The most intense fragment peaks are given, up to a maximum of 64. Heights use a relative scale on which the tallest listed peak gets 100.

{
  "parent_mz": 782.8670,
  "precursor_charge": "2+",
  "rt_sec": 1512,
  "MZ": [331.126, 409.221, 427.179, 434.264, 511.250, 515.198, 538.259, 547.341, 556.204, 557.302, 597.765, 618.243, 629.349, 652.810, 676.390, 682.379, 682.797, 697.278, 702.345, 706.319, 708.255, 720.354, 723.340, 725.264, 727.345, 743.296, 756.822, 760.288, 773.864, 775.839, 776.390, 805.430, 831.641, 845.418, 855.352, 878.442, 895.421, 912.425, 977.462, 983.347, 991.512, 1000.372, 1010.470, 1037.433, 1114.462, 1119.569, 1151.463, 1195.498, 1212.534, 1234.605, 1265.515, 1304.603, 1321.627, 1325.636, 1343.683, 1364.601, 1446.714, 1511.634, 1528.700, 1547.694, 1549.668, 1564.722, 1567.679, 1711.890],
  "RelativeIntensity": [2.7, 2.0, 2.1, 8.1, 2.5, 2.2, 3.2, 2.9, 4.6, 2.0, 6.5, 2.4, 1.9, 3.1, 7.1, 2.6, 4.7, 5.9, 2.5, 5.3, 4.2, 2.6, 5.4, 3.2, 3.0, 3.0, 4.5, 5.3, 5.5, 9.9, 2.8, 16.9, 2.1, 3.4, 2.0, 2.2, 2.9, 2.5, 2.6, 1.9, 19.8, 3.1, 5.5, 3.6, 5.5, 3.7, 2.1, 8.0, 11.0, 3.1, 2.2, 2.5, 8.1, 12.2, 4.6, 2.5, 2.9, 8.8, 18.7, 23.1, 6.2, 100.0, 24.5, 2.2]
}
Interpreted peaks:
434.26 → y4
547.34 → y5 +L
676.39 → y6 +E
805.43 → y7 +E
991.51 → y8 +W
1119.57 → y9 +Q
1234.61 → y10 +D
1321.63 → y11 +S
331.13 → b3 +ENS
760.29 → b6 +DQW
1304.60 → y11-17
652.81 → y11-17^2+
556.20 → b5-18
1000.37 → b8-18
773.86 → prec-18^2+
1564.72 → prec
Peptide call: ENSDQWEELSVTK
Probability correct: 99%
Mods: none | Chemical formula: C66H101N17O27 | Monoisotopic mass: 1563.7053 Da | Intensity explained: 44% | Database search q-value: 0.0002 | Species: Phytophthora nicotianae

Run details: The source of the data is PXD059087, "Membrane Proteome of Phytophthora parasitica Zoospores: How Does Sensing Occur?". Organism(s): Phytophthora nicotianae. Conditions of this sample: material: zoospore flagella membrane fraction; time: zoospore stage; medium: V8 liquid medium, then 2% water agar for 7 days, zoospores released in water; extract: membrane-enriched (Mem-PER), SDS-PAGE gel band in-gel tryptic digest. Protein digestion was performed with trypsin. Run on timsTOF Pro.